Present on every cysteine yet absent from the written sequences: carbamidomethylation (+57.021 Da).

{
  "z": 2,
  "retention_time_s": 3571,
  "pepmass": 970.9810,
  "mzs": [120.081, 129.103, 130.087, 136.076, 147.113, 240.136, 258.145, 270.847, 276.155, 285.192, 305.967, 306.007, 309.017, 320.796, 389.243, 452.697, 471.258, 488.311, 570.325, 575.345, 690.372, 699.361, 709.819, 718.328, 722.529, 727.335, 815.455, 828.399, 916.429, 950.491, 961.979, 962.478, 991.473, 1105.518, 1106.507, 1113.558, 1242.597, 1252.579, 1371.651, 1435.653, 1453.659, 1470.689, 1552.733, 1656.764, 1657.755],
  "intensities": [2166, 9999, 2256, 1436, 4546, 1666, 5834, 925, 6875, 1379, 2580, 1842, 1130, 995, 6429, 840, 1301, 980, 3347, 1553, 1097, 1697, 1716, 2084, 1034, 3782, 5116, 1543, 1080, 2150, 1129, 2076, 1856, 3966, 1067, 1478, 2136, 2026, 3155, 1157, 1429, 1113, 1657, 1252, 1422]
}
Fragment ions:
ion	m/z
immonium F	120.081
y1-H2O	129.103
y1-NH3	130.087
immonium Y	136.076
y1	147.113
y2-H2O	258.145
y2	276.155
b3	285.192
y3	389.243
b5	471.258
y4	488.311
b6	570.325
y5	575.345
b7	699.361
b13-H2O++	718.328
b13++	727.335
b8	828.399
y8	950.491
prec-H2O++	961.979
prec-NH3++	962.478
b9	991.473
b10	1105.518
y9	1113.558
y10	1242.597
b11	1252.579
y11	1371.651
b13-H2O	1435.653
b13	1453.659
y12	1470.689
b14	1552.733
y14	1656.764
y14 isotope	1657.755
Proposed peptide: KGVGEVEEYNFNSVIEK
Reliability: 0.99
Modifications: none; Calculated mass: 1939.9527 Da; Error: -2.7 ppm; Explained intensity: 80%; Backbone bonds with an ion: 13 of 16; Protein match: DNA polymerase I (polA, Q18AY7); Position in protein: 152-168; Species: Clostridioides difficile; Residues whose order the peaks leave open: K1-V3, G4-E5

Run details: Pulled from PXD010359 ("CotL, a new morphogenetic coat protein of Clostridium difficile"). The sample was obtained from Clostridioides difficile 630. Recorded for this sample: strain: 630; material: spores; extract: total spore proteins, urea 8 M. The digesting enzyme was trypsin. Peptides were fragmented with HCD and the spectra were recorded on Q Exactive HF.